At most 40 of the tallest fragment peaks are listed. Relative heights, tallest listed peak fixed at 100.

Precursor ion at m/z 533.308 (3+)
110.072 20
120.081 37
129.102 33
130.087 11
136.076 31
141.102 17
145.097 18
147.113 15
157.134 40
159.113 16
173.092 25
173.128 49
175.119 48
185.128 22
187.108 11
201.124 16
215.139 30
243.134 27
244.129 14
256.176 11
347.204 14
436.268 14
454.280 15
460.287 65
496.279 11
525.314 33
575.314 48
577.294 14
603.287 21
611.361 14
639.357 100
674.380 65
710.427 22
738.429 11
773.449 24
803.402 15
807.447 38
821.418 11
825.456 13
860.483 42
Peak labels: 120.08 -> b2-NH3^2+, 145.10 -> internal TA-CO, 159.11 -> internal VS-CO, 173.09 -> internal TA, 175.12 -> y1, 187.11 -> internal VS, 215.14 -> internal LT, 256.18 -> b2, 347.20 -> y3, 436.27 -> b4-H2O, 454.28 -> b4, 460.29 -> y4, 525.31 -> b5, 575.31 -> y5, 611.36 -> a6, 639.36 -> b6, 674.38 -> y6, 710.43 -> a7, 738.43 -> b7, 773.45 -> y7, 807.45 -> b8-H2O, 825.46 -> b8, 860.48 -> y8
Leading candidate: RVPTANVSVVDLTAR 0.99
Modified residues: none; Calculated monoisotopic mass: 1596.8948 Da; Intensity explained: 66%; Backbone bonds with an ion: 11 of 14; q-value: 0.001; Organism: Neurospora crassa; Stretches of unproven order: R1-V2, P3-T4, T13-A14

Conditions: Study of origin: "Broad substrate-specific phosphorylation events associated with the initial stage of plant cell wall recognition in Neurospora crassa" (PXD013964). The sample under study is from Neurospora crassa. Experimental condition: strain: FGSC 2489; genotype: wild type; medium: Vogel's salts, pre-grown on 2% sucrose; treatment: glucomannodextrins; dose: 2 mM; time: 2 minute. The enzyme used for digestion was trypsin. Instrument = Q Exactive.